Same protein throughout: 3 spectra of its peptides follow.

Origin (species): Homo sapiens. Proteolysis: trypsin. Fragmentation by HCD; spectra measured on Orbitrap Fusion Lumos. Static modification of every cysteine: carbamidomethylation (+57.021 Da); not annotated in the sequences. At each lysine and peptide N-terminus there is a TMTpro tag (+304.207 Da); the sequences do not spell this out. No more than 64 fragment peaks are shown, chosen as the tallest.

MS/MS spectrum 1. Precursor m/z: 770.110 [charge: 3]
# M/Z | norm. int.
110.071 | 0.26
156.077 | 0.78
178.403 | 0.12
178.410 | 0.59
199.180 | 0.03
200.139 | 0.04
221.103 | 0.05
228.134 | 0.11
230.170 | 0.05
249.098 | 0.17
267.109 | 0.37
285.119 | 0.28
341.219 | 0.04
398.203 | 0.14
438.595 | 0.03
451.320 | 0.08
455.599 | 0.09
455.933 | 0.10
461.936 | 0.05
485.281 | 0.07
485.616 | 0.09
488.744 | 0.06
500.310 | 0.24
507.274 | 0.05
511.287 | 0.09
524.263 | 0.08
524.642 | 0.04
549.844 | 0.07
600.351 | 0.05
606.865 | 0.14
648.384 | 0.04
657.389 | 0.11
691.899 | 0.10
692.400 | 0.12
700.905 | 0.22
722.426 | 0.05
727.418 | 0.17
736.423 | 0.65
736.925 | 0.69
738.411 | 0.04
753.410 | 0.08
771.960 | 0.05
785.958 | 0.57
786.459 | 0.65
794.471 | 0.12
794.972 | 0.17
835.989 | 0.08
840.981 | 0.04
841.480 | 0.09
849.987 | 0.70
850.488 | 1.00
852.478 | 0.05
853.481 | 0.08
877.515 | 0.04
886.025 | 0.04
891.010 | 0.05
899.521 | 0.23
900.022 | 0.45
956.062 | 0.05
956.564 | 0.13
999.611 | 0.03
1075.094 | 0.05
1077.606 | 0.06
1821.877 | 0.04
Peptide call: KFDVNTSAVQVLIEH
Certainty: 0.99
Annotation: b10 2+ iso1 850.488, y1 156.077, b10 2+ 849.987, b8 2+ iso1 736.925, b9 2+ iso1 786.459, b8 2+ 736.423, b9 2+ 785.958, b11 2+ iso1 900.022, y2-H2O 267.109, y2 285.119, imm(H) 110.071, b3 2+ 500.310, b11 2+ 899.521, b7 2+ 700.905, b8-H2O 2+ 727.418, b5 2+ 606.865, y3 398.203, b7-H2O 2+ iso1 692.400, int. VQ 228.134, b6 2+ 657.389, b7-H2O 2+ 691.899, y4 511.287, b10-NH3 2+ 841.480, b4 2+ 549.844, b12 2+ 956.062, b11-NH3 2+ 891.010, b10-H2O 2+ 840.981, y6 738.411, int. QVL 341.219, b6-H2O 2+ 648.384, int. VQ-CO 200.139, b3 999.611

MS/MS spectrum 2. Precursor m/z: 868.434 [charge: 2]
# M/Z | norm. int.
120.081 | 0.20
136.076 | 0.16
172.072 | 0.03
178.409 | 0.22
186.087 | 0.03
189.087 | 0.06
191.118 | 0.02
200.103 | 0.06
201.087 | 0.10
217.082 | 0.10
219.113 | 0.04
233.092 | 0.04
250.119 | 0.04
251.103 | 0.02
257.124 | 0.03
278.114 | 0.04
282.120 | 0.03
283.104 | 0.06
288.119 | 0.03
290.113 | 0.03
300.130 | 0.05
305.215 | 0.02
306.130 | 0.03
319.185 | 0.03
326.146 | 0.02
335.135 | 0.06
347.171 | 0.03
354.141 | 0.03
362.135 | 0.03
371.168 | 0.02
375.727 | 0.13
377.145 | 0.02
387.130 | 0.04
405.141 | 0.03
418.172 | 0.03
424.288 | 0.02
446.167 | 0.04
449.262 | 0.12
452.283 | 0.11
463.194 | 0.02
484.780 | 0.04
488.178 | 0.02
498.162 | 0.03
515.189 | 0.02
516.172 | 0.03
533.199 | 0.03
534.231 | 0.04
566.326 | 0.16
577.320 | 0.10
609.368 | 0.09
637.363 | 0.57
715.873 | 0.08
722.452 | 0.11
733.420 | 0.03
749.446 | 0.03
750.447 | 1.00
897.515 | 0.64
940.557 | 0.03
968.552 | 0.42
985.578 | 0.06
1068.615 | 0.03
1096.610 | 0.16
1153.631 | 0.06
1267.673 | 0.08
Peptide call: FNALFAQGNYSEA
Certainty: 0.99
Annotation: b4 750.447, b5 897.515, b3 637.363, b6 968.552, imm(F) 120.081, imm(Y) 136.076, b2 566.326, b7 1096.610, a4 722.452, b1 452.283, y2-H2O 201.087, int. SE 217.082, a3 609.368, b9 1267.673, int. AQ 200.103, b8 1153.631, int. SE-CO 189.087, int. GNY 335.135, int. QGN 300.130, int. NY-CO 250.119, int. NY 278.114, int. YS-H2O 233.092, int. FA 219.113, int. GN 172.072, int. FAQ 347.171, y3 306.130, a7 1068.615, y3-H2O 288.119, a6 940.557, int. NA 186.087, b4-NH3 733.420, int. AQG 257.124, int. YS 251.103, int. AQGN 371.168, int. FA-CO 191.118, whole tag 305.215, a1 424.288, int. QGNY 463.194

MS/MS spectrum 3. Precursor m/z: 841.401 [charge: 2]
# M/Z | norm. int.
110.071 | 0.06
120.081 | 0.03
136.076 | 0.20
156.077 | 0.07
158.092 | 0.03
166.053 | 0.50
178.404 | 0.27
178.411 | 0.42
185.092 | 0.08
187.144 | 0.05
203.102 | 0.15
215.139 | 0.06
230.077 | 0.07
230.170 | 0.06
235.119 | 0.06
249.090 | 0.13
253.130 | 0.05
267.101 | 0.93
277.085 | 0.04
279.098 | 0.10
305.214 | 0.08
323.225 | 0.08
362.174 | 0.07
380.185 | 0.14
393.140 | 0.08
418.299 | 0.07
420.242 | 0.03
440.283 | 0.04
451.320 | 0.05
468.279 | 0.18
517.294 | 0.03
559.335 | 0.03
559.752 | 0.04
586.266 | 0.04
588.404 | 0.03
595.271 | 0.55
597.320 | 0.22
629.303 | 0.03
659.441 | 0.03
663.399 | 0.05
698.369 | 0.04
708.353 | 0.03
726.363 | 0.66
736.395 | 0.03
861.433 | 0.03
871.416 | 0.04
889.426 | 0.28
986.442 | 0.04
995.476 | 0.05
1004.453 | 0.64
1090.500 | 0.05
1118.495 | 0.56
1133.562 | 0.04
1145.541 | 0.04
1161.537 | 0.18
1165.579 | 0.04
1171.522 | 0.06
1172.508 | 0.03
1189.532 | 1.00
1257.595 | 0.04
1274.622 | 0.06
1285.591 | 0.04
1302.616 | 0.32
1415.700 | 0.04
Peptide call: YEEYDNAIITM[Oxidation]
Certainty: 0.99
Annotation: b7 1189.532, y2 267.101, b3 726.363, b5 1004.453, b6 1118.495, y1 166.053, b8 1302.616, b4 889.426, b2 597.320, imm(Y) 136.076, a7 1161.537, b1 468.279, y2-CH4SO 203.102, y3 380.185, y2-H2O 249.090, int. YD 279.098, whole tag 305.214, int. YDN 393.140, y3-H2O 362.174, int. DN 230.077, int. IT 215.139, b7-H2O 1171.522, a8 1274.622, a6 1090.500, int. IT-CO 187.144, b4-H2O 871.416, b9 1415.700, b8-NH3 1285.591, a3 698.369, b5-H2O 986.442, a1 440.283, b3-H2O 708.353, b7-NH3 1172.508, a4 861.433

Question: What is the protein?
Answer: Clathrin heavy chain 1 (CLTC, Q00610).